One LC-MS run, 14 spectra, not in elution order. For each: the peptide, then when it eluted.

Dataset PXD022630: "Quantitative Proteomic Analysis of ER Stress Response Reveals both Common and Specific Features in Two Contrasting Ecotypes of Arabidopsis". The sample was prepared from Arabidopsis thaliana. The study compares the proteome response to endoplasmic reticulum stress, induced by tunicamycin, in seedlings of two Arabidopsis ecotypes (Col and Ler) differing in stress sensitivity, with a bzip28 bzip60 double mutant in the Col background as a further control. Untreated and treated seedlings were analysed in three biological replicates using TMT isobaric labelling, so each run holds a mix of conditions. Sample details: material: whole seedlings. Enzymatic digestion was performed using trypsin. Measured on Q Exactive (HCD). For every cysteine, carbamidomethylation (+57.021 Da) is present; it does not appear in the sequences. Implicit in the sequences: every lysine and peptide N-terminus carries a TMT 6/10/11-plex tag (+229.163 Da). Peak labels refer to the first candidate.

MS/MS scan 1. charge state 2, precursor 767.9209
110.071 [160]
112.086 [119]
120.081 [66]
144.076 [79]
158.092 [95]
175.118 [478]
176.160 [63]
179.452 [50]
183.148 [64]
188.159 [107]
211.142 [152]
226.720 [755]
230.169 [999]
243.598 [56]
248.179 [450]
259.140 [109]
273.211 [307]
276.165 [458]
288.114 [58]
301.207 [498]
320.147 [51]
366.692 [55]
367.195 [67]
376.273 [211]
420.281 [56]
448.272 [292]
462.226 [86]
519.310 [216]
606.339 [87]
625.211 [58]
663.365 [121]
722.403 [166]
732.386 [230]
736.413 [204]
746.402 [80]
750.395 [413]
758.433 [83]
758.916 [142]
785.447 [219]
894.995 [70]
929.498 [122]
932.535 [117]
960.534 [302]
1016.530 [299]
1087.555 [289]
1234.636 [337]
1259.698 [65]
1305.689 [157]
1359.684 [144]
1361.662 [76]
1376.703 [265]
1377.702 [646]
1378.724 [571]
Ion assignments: 175.12 (y1); 276.17 (y2); 462.23 (y4); 785.45 (y7); 929.50 (y9); 1016.53 (y10); 1087.56 (y11); 1234.64 (y12); 301.21 (b1); 448.27 (b2); 519.31 (b3); 606.34 (b4); 663.37 (b5); 750.40 (b6); 960.53 (b8); 158.09 (y1-17); 259.14 (y2-17); 732.39 (b6-18); 273.21 (a1); 420.28 (a2); 722.40 (a6); 932.54 (a8); 758.92 (prec-18(2+)); 183.15 (internal-PI-28); 211.14 (internal-PI); 288.11 (internal-GET); 112.09 (imm. R-17); 120.08 (imm. F); 230.17 (cleaved tag)
Matches:
  AFASGSPIIGETR | high, 99%
Recorded at 23.4 min

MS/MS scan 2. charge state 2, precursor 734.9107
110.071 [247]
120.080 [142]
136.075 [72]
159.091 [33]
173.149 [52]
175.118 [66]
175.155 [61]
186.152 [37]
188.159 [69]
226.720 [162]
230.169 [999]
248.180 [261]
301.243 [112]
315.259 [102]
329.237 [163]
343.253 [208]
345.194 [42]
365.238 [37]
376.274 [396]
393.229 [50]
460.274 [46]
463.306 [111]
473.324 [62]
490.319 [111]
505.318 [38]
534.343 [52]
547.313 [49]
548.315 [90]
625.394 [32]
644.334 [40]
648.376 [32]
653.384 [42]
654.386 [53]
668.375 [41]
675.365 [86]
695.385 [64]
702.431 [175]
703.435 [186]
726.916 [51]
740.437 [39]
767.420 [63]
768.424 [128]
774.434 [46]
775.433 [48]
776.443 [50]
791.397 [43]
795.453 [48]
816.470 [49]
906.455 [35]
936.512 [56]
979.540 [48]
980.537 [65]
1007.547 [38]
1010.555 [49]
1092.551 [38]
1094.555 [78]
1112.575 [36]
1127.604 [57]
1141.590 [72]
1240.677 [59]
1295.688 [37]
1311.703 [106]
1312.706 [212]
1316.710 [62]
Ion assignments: 376.27 (y1); 548.32 (y3); 695.39 (y4); 329.24 (b1); 460.27 (b2); 547.31 (b3); 675.37 (b4); 774.43 (b5); 776.44 (y5-18); 301.24 (a1); 120.08 (imm. F); 230.17 (cleaved tag)
Matches:
  VMSQVFGDK | high, 99%
Another precursor seems to contribute: LFYNPAASK, 2+, precursor 734.92. Ions: 463.31 (y2); 490.32 (b2); 534.34 (y3); 653.38 (b3); 702.43 (y5); 767.42 (b4); 816.47 (y6); 979.54 (y7)
Recorded at 28.9 min

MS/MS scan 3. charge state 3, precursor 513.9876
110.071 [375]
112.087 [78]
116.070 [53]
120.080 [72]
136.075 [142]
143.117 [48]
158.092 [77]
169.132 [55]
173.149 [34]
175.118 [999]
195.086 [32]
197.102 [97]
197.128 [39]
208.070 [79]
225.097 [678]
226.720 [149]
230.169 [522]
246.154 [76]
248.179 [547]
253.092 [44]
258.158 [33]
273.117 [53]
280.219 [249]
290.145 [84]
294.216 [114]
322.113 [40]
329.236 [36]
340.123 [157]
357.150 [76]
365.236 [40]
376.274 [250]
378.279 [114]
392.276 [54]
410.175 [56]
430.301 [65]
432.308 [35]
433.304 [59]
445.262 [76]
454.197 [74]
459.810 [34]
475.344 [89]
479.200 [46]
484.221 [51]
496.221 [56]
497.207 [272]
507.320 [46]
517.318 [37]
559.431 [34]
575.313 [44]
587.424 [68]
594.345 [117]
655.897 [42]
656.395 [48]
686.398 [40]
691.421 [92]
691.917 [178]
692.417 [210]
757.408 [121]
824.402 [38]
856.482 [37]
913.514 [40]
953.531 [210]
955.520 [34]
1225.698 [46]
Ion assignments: 376.27 (y1); 507.32 (y2); 594.35 (y3); 757.41 (y4); 856.48 (y5); 953.53 (y6); 587.42 (b1); 294.22 (b1(2+)); 392.28 (b3(2+)); 517.32 (b5(2+)); 559.43 (a1); 136.08 (imm. Y); 230.17 (cleaved tag)
Matches:
  KPVYSMK | high, 99%
Recorded at 14.5 min

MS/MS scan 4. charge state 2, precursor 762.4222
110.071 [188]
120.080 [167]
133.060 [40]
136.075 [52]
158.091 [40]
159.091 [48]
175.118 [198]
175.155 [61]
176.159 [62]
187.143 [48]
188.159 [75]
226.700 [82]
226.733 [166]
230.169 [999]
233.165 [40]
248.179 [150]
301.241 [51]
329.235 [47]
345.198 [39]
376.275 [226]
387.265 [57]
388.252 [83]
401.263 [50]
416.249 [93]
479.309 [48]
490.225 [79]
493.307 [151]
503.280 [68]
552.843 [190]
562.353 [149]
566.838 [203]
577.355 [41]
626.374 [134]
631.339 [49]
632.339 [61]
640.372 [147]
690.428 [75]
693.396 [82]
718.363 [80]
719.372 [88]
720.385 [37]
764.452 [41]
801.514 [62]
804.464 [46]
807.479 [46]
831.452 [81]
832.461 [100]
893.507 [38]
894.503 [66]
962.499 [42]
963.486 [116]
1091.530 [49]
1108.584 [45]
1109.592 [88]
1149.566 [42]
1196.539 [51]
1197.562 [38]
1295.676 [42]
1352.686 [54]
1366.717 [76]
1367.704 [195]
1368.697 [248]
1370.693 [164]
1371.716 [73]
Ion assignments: 376.28 (y1); 562.35 (y2); 693.40 (y3); 893.51 (y5); 1108.58 (y7); 416.25 (b1); 503.28 (b2); 631.34 (b3); 718.36 (b4); 831.45 (b5); 962.50 (b6); 388.25 (a1); 159.09 (imm. W); 230.17 (cleaved tag)
Matches:
  WSQSLMWK | high, 99%
Recorded at 35.4 min

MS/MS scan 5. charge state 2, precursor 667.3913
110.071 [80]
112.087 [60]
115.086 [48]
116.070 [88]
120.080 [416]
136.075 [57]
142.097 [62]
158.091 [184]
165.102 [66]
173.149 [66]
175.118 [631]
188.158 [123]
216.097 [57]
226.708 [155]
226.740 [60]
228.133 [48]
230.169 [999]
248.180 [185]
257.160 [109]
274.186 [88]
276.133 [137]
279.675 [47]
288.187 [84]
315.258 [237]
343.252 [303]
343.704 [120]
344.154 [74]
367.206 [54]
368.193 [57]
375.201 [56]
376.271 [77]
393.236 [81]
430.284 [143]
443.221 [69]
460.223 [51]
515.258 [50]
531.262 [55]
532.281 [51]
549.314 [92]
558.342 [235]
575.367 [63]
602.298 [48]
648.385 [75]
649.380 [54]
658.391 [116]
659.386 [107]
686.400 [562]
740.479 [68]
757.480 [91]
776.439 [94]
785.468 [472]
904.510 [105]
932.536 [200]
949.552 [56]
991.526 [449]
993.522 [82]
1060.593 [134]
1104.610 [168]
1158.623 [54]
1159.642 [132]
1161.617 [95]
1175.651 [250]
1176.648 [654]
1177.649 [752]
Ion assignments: 175.12 (y1); 274.19 (y2); 549.31 (y4); 648.39 (y5); 776.44 (y6); 991.53 (y8); 343.25 (b1); 430.28 (b2); 558.34 (b3); 686.40 (b4); 785.47 (b5); 932.54 (b6); 1060.59 (b7); 158.09 (y1-17); 257.16 (y2-17); 532.28 (y4-17); 315.26 (a1); 757.48 (a5); 658.39 (prec-18(2+)); 216.10 (internal-SQ); 228.13 (internal-QV); 276.13 (internal-FQ); 344.15 (internal-SQQ); 375.20 (internal-QVF); 443.22 (internal-SQQV); 112.09 (imm. R-17); 120.08 (imm. F); 230.17 (cleaved tag); 649.38 (y5+i)
Matches:
  LSQQVFQVR | high, 99%
Recorded at 23.6 min

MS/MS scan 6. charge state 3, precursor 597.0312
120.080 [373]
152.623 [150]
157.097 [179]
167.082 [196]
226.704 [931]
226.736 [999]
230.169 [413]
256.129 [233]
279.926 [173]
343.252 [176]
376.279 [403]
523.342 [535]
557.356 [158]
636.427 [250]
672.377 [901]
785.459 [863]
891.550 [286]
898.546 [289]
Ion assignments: 376.28 (y1); 523.34 (y2); 636.43 (y3); 891.55 (y6); 343.25 (b1); 672.38 (b4); 785.46 (b5); 898.55 (b6); 256.13 (internal-PSA); 120.08 (imm. F); 230.17 (cleaved tag)
Matches:
  LAEELLPSAIFK | high, 99%
Recorded at 50.0 min

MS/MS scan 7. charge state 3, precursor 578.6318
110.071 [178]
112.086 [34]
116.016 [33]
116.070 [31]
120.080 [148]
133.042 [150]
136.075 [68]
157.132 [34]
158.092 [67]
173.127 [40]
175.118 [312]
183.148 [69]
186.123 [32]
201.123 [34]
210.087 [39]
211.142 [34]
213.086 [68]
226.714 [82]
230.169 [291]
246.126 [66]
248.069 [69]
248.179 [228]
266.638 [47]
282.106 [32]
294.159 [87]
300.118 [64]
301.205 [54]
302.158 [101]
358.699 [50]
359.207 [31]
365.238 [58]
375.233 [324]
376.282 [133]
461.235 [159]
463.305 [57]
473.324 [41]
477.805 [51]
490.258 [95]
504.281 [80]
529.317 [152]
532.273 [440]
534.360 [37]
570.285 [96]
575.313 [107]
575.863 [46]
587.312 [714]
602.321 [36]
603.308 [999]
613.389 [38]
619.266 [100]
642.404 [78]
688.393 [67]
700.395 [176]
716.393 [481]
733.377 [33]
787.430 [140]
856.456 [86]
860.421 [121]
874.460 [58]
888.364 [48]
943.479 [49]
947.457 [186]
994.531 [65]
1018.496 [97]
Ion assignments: 175.12 (y1); 375.23 (y3); 490.26 (y4); 587.31 (y5); 294.16 (y5(2+)); 700.40 (y6); 860.42 (y7); 947.46 (y8); 1018.50 (y9); 301.21 (b1); 461.24 (b2); 532.27 (b3); 603.31 (b4); 716.39 (b5); 787.43 (b6); 874.46 (b7); 158.09 (y1-17); 570.29 (y5-17); 856.46 (b7-18); 504.28 (a3); 575.31 (a4); 688.39 (a5); 173.13 (internal-SL-28); 183.15 (internal-LP-28); 201.12 (internal-SL); 211.14 (internal-LP); 213.09 (internal-PD); 248.07 (internal-SC); 282.11 (internal-PDS-18); 300.12 (internal-PDS); 112.09 (imm. R-17); 133.04 (imm. C(cam)); 230.17 (cleaved tag)
Matches:
  ACAALASCLPDSLR | high, 99%
Recorded at 28.6 min

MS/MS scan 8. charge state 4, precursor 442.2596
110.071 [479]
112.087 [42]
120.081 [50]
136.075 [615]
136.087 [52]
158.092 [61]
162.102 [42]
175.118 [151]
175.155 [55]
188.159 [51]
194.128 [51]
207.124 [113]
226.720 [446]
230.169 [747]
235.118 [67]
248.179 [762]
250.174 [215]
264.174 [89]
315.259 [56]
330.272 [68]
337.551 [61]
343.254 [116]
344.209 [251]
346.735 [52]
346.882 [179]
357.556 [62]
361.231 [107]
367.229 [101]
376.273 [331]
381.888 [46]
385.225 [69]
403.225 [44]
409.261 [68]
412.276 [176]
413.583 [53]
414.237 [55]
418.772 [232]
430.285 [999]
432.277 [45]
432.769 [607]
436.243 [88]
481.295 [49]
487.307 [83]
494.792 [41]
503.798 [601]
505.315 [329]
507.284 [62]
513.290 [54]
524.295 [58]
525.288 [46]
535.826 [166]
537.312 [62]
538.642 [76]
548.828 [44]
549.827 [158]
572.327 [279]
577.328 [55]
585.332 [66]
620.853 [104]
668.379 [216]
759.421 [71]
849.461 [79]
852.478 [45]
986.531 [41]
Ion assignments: 376.27 (y1); 505.32 (y2); 668.38 (y3); 403.23 (y4(2+)); 344.21 (b1); 507.28 (b2); 432.77 (b3(2+)); 481.30 (b4(2+)); 549.83 (b5(2+)); 487.31 (y2-18); 110.07 (imm. H); 136.08 (imm. Y); 230.17 (cleaved tag)
Matches:
  NYKPHYEK | high, 99%
Recorded at 8.4 min

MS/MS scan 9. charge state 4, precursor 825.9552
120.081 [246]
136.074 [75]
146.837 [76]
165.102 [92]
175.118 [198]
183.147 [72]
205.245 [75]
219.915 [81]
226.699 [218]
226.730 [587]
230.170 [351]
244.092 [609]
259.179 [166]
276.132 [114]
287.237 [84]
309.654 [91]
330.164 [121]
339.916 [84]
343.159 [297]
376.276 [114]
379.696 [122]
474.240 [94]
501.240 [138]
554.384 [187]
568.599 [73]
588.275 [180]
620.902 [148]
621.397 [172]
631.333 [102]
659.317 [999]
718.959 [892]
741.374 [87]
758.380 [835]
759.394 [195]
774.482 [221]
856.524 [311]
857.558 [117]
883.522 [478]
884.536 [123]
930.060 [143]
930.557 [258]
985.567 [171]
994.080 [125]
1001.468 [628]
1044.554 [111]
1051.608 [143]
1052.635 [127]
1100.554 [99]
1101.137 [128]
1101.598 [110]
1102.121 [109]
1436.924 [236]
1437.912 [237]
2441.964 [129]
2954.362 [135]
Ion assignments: 175.12 (y1); 883.52 (y8); 620.90 (y9(2+)); 1436.92 (y11); 718.96 (y11(2+)); 856.52 (y13(2+)); 930.06 (y14(2+)); 994.08 (y15(2+)); 1051.61 (y16(2+)); 1101.14 (y17(2+)); 474.24 (b2); 588.28 (b3); 659.32 (b4); 758.38 (b5); 1001.47 (b7); 1100.55 (b8); 774.48 (y12-17(2+)); 985.57 (y15-17(2+)); 741.37 (b5-17); 631.33 (a4); 244.09 (internal-QD); 276.13 (internal-QF); 343.16 (internal-VQD); 554.38 (internal-PVK); 120.08 (imm. F); 230.17 (cleaved tag); 621.40 (y9(2+)+i); 759.39 (b5+i); 884.54 (y8+i); 930.56 (y14(2+)+i); 1437.91 (y11+i)
Matches:
  EDNAVQDVVDQFFQPVKPTLGQIVR | high, 99%
Recorded at 55.0 min

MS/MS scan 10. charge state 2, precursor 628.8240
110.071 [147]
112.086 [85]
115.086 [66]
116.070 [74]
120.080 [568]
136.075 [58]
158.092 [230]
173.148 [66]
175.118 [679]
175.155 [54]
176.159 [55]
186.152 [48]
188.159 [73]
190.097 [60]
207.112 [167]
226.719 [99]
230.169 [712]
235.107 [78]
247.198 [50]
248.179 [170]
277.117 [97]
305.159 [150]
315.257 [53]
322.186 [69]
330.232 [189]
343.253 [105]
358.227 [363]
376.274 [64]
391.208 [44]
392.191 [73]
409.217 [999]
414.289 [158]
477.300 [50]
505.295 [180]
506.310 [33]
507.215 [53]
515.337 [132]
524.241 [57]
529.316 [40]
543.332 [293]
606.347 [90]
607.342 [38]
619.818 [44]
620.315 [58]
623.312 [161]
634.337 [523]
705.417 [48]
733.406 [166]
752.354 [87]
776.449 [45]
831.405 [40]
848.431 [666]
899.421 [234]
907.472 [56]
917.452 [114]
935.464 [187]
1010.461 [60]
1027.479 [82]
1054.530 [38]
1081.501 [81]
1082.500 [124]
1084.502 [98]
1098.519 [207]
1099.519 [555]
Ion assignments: 175.12 (y1); 322.19 (y2); 409.22 (y3); 524.24 (y4); 623.31 (y5); 752.35 (y6); 899.42 (y7); 358.23 (b1); 505.30 (b2); 634.34 (b3); 733.41 (b4); 848.43 (b5); 935.46 (b6); 158.09 (y1-17); 305.16 (y2-17); 391.21 (y3-18); 392.19 (y3-17); 507.22 (y4-17); 831.41 (b5-17); 917.45 (b6-18); 330.23 (a1); 477.30 (a2); 606.35 (a3); 705.42 (a4); 907.47 (a6); 619.82 (prec-18(2+)); 620.32 (prec-17(2+)); 207.11 (internal-SF-28); 235.11 (internal-SF); 277.12 (internal-FE); 112.09 (imm. R-17); 120.08 (imm. F); 230.17 (cleaved tag); 607.34 (a3+i)
Matches:
  QFEVDSFR | high, 99%
Recorded at 21.1 min

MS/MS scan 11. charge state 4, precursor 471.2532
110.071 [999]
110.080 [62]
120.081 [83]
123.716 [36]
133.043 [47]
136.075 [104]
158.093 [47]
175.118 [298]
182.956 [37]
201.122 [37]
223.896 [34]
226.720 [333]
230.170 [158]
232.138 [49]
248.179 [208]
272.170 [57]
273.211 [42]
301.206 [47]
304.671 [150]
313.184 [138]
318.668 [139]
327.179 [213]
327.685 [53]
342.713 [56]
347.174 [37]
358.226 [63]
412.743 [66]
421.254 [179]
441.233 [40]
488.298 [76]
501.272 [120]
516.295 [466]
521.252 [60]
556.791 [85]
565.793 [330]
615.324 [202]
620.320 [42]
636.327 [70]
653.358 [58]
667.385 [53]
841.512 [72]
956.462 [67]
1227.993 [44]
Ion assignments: 175.12 (y1); 841.51 (y5); 421.25 (y5(2+)); 501.27 (y6(2+)); 565.79 (y7(2+)); 615.32 (y8(2+)); 301.21 (b1); 516.30 (b3); 653.36 (b4); 327.18 (b4(2+)); 441.23 (b6(2+)); 521.25 (b7(2+)); 158.09 (y1-17); 412.74 (y5-17(2+)); 556.79 (y7-18(2+)); 636.33 (b4-17); 318.67 (b4-17(2+)); 273.21 (a1); 488.30 (a3); 667.39 (internal-PPKD); 110.07 (imm. H); 133.04 (imm. C(cam)); 230.17 (cleaved tag); 327.69 (b4(2+)+i)
Matches:
  ATNHVECPPKDR | high, 99%
Recorded at 5.6 min

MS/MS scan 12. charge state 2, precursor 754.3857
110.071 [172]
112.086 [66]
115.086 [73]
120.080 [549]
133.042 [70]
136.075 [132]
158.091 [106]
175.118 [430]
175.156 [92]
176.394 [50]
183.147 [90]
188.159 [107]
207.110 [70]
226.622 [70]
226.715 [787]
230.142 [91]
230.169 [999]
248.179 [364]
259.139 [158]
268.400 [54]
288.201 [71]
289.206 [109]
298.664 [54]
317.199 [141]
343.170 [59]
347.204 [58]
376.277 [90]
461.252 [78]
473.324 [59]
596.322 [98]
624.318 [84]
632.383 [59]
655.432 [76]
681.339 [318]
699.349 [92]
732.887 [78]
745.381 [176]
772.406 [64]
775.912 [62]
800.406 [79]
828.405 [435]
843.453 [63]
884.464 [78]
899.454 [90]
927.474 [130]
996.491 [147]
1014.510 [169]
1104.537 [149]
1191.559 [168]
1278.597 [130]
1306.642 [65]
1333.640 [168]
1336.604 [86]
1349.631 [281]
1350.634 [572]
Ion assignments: 175.12 (y1); 347.20 (y3); 884.46 (y8); 1104.54 (y10); 1191.56 (y11); 317.20 (b1); 461.25 (b3); 624.32 (b4); 681.34 (b5); 828.41 (b6); 927.47 (b7); 1014.51 (b8); 1333.64 (b11); 158.09 (y1-17); 259.14 (y2-17); 996.49 (b8-18); 289.21 (a1); 596.32 (a4); 800.41 (a6); 745.38 (prec-18(2+)); 112.09 (imm. R-17); 120.08 (imm. F); 136.08 (imm. Y); 230.17 (cleaved tag)
Matches:
  SSGYGFVSFATR | high, 99%
Recorded at 27.6 min

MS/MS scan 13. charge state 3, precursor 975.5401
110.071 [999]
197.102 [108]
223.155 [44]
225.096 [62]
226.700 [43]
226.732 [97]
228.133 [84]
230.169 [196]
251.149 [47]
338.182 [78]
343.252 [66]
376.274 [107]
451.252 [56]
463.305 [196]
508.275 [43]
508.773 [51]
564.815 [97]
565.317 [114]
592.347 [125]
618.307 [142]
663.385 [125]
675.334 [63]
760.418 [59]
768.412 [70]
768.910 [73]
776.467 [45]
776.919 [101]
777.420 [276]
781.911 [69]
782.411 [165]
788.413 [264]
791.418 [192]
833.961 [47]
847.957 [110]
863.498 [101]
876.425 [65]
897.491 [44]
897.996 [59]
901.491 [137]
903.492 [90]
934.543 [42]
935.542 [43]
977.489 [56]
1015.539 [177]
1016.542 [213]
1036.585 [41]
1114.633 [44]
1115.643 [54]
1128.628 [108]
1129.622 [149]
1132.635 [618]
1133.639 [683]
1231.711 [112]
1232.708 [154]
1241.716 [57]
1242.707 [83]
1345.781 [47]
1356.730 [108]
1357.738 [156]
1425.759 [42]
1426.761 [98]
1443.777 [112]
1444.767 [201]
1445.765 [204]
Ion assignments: 376.27 (y1); 463.31 (y2); 592.35 (y3); 663.39 (y4); 776.47 (y5); 863.50 (y6); 934.54 (y7); 1132.64 (y9); 1231.71 (y10); 343.25 (b1); 618.31 (b3); 675.33 (b4); 788.41 (b5); 901.49 (b6); 1015.54 (b7); 1128.63 (b8); 1241.72 (b9); 1356.73 (b10); 1443.78 (b11); 223.16 (y2-18(2+)); 1114.63 (y9-18); 1425.76 (b11-18); 781.91 (b12-18(2+)); 782.41 (b12-17(2+)); 760.42 (a5); 197.10 (internal-SH-28); 225.10 (internal-SH); 228.13 (internal-LN); 251.15 (internal-HL); 338.18 (internal-SHL); 110.07 (imm. H); 230.17 (cleaved tag); 935.54 (y7+i); 1016.54 (b7+i); 1115.64 (y9-18+i); 1129.62 (b8+i); 1133.64 (y9+i); 1232.71 (y10+i); 1242.71 (b9+i); 1357.74 (b10+i)
Matches:
  ICDGILNLLDSHLVPTASLAESK | high, 99%
Recorded at 54.3 min

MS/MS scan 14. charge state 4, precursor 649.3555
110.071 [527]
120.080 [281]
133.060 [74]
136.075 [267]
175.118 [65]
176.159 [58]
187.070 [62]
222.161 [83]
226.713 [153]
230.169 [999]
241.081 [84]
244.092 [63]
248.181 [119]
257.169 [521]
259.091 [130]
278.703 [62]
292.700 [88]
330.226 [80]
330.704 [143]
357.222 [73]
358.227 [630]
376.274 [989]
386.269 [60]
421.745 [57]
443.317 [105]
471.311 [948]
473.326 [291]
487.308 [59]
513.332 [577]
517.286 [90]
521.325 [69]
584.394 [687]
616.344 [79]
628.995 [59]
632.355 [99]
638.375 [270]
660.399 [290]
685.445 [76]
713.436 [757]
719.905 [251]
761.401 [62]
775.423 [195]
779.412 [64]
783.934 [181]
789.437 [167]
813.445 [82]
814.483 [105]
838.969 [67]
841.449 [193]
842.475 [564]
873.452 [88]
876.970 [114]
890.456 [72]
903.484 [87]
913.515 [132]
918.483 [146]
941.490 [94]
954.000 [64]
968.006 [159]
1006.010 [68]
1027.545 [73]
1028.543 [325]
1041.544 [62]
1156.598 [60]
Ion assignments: 376.27 (y1); 513.33 (y2); 257.17 (y2(2+)); 660.40 (y3); 330.70 (y3(2+)); 789.44 (y4); 918.48 (y5); 638.38 (y6(2+)); 719.91 (y7(2+)); 783.93 (y8(2+)); 841.45 (y9(2+)); 876.97 (y10(2+)); 941.49 (y11(2+)); 1006.01 (y12(2+)); 358.23 (b1); 471.31 (b2); 584.39 (b3); 713.44 (b4); 842.48 (b5); 913.52 (b6); 1028.54 (b7); 1156.60 (b8); 838.97 (b10(2+)); 903.48 (b11(2+)); 968.01 (b12(2+)); 1041.54 (b13(2+)); 775.42 (y8-17(2+)); 443.32 (a2); 685.45 (a4); 814.48 (a5); 187.07 (internal-AD); 241.08 (internal-EE-18); 244.09 (internal-DQ); 259.09 (internal-EE); 487.31 (internal-KE); 521.33 (internal-YK); 616.34 (internal-KEE); 779.41 (internal-YKEE); 110.07 (imm. H); 120.08 (imm. F); 136.08 (imm. Y); 230.17 (cleaved tag)
Matches:
  QIIEEADQYKEEFHK | high, 99%
Recorded at 29.1 min